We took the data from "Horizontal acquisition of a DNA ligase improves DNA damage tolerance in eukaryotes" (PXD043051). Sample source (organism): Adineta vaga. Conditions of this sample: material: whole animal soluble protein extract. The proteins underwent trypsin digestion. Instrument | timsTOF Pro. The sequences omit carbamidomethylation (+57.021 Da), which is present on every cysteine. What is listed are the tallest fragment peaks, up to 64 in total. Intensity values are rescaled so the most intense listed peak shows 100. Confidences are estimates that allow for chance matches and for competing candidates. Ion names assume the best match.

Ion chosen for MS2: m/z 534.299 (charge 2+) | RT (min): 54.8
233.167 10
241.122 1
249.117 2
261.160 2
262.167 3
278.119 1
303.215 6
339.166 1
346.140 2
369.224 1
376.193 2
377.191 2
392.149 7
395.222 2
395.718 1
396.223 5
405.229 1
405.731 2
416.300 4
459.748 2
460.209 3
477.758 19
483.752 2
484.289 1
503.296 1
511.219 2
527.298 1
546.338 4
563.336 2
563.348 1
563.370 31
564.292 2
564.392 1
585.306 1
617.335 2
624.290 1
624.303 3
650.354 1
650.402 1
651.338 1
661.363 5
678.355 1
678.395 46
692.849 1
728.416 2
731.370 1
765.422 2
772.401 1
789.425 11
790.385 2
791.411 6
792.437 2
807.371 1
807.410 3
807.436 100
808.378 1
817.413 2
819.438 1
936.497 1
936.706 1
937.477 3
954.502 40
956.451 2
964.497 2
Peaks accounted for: y2 at 303.215, y3 at 416.300, y4 at 563.370, y5 at 678.395, y6 at 807.436, y7 at 954.502, y7²⁺ at 477.758, b2 at 261.160, y4-NH3 at 546.338, y5-NH3 at 661.363, y6-H2O at 789.425, y7-H2O at 936.497, y7-NH3 at 937.477, a2 at 233.167, internal FED at 392.149
Peptide: LFEDFLKR
Probability: 99%
Runners-up: none
Modified residues: none; Formula: C51H78N12O13; Theoretical neutral mass: 1066.5811 Da; Bond coverage: 6 of 7; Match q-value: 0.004